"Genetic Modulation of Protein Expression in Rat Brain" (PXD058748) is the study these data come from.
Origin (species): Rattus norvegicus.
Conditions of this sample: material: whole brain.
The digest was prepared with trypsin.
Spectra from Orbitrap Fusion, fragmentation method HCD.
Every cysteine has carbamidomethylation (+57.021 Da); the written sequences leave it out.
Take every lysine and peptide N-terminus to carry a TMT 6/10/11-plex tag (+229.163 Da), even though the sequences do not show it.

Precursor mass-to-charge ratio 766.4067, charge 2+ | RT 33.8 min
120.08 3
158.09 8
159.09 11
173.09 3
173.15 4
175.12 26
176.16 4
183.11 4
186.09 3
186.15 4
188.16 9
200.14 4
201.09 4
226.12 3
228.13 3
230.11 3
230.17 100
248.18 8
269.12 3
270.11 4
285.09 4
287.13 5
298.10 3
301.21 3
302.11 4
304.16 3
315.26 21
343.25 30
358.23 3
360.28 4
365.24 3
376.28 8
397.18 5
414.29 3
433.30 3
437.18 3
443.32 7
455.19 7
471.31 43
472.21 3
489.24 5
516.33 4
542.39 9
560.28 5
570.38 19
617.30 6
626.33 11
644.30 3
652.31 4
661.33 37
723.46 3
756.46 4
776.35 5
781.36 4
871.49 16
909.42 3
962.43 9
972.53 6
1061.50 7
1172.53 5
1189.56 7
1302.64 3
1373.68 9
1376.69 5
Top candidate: LQVWDTAGQER (confident)
Molecular formula: C64[13C]4H107N18[15N]O21 | Theoretical neutral mass: 1530.7993 Da | Error: -0.3 ppm | Backbone bonds with an ion: 9 of 10 | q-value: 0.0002 | Organism: Rattus norvegicus | Precursor neutral mass: 1530.799 Da | Order taken from the database: G8-Q9
Assigned peaks: 158.09 (y_1-NH3) | 159.09 (immonium W) | 173.09 (int(TA)) | 175.12 (y_1) | 186.09 (int(GQ)) | 200.14 (int(QV-CO)) | 228.13 (int(QV)) | 230.11 (int(TAG)) | 230.17 (tag ion) | 287.13 (y_2-NH3) | 302.11 (int(WD)) | 304.16 (y_2) | 315.26 (a_1) | 343.25 (b_1) | 443.32 (a_2) | 471.31 (b_2) | 472.21 (y_4-NH3) | 489.24 (y_4) | 542.39 (a_3) | 560.28 (y_5) | 570.38 (b_3) | 644.30 (y_6-NH3) | 661.33 (y_6) | 756.46 (b_4) | 776.35 (y_7) | 871.49 (b_5) | 962.43 (y_8) | 972.53 (b_6) | 1061.50 (y_9) | 1172.53 (y_10-NH3) | 1189.56 (y_10)